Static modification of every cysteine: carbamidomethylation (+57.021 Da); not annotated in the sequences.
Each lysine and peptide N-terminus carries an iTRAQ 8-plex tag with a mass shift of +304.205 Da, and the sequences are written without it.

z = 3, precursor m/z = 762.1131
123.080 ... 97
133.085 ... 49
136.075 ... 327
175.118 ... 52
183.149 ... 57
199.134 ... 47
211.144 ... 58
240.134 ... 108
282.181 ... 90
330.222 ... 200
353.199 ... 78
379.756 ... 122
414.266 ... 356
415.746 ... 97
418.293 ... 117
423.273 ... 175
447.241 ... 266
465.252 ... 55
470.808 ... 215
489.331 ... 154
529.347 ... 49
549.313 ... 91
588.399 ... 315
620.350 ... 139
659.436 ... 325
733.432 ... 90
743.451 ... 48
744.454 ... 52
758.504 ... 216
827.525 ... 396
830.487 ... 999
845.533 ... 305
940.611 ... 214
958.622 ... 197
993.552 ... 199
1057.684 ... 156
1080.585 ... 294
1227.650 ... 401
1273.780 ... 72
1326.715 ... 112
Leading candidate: IAVAVSLVFSYPLAFVGAR 0.99
Molecular formula: C103[13C]7H174N25[15N]O26; Calculated mass: 2283.3298 Da; Backbone bonds with an ion: 15 of 18; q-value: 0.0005; From protein: Amino acid transporter transmembrane domain-containing protein (PHATRDRAFT_50146, B7GD40); Location: 463-481; Order not fixed by the main ion series: F15-A18
Peak labels:
123.080 ... 97 [n/a]
133.085 ... 49 [n/a]
136.075 ... 327 [immonium Y]
175.118 ... 52 [y1]
183.149 ... 57 [internal PL-CO]
199.134 ... 47 [n/a]
211.144 ... 58 [internal PL]
240.134 ... 108 [n/a]
282.181 ... 90 [internal PLA]
330.222 ... 200 [n/a]
353.199 ... 78 [n/a]
379.756 ... 122 [n/a]
414.266 ... 356 [n/a]
415.746 ... 97 [y8^2]
418.293 ... 117 [b1]
423.273 ... 175 [n/a]
447.241 ... 266 [n/a]
465.252 ... 55 [n/a]
470.808 ... 215 [n/a]
489.331 ... 154 [b2]
529.347 ... 49 [n/a]
549.313 ... 91 [y5]
588.399 ... 315 [b3]
620.350 ... 139 [y6]
659.436 ... 325 [b4]
733.432 ... 90 [y7]
743.451 ... 48 [n/a]
744.454 ... 52 [n/a]
758.504 ... 216 [b5]
827.525 ... 396 [b6-H2O]
830.487 ... 999 [y8]
845.533 ... 305 [b6]
940.611 ... 214 [b7-H2O]
958.622 ... 197 [b7]
993.552 ... 199 [y9]
1057.684 ... 156 [b8]
1080.585 ... 294 [y10]
1227.650 ... 401 [y11]
1273.780 ... 72 [b10-H2O]
1326.715 ... 112 [y12]

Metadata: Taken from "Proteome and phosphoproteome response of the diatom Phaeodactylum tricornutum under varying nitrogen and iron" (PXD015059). Sample origin: Phaeodactylum tricornutum. Conditions of this sample: material: cells. Proteolysis was carried out with trypsin. The instrument used was LTQ Orbitrap Velos.